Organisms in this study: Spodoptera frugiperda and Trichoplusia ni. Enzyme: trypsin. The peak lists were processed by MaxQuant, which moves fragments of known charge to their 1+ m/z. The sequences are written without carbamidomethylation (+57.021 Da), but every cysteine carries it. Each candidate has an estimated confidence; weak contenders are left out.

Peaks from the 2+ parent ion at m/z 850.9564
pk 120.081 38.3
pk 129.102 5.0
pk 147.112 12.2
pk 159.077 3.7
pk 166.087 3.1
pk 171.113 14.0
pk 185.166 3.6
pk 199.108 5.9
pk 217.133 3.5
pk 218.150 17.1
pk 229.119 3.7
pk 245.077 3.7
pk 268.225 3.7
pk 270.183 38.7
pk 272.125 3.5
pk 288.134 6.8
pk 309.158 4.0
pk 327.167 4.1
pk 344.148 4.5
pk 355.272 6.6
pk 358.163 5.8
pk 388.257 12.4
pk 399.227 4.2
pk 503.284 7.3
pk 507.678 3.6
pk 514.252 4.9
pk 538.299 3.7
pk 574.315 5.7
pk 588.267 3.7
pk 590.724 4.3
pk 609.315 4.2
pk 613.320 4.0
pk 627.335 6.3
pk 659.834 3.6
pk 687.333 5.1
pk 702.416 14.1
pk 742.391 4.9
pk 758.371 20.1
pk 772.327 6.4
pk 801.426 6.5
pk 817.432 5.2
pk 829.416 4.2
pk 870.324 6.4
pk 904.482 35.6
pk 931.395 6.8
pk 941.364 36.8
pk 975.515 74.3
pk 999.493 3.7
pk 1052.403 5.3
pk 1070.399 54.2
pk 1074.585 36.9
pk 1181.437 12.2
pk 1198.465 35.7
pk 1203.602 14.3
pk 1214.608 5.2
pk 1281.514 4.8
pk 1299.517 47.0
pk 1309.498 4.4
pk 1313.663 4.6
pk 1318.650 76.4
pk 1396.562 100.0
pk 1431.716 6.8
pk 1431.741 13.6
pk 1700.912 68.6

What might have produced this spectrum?
VGLIDEVASDKADAVAK [confident]

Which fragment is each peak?
a2: 129.102
y1: 147.112
int. AS: 159.077
int. GL: 171.113
y2: 218.150
int. ID: 229.119
int. DE: 245.077
b3: 270.183
int. DEV: 344.148
int. IDE: 358.163
y4: 388.257
int. GLID: 399.227
y5: 503.284
y6: 574.315
b6-H2O: 609.315
b6: 627.335
y13 2+: 659.834
y7: 702.416
b15 2+: 742.391
y16 2+: 801.426
y8: 817.432
y9: 904.482
y10: 975.515
b10: 999.493
y11: 1074.585
y12: 1203.602
b13: 1313.663
y13: 1318.650
y14: 1431.741
precursor: 1700.912

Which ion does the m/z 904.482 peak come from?
mz=904.482; ion=y9; description=the last 9 residues (SDKADAVAK), charge 1+

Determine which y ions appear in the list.
y1, y2, y4, y5, y6, y7, y8, y9, y10, y11, y12, y13, y14 and y16.

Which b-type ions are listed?
b3, b6, b10, b13 and b15.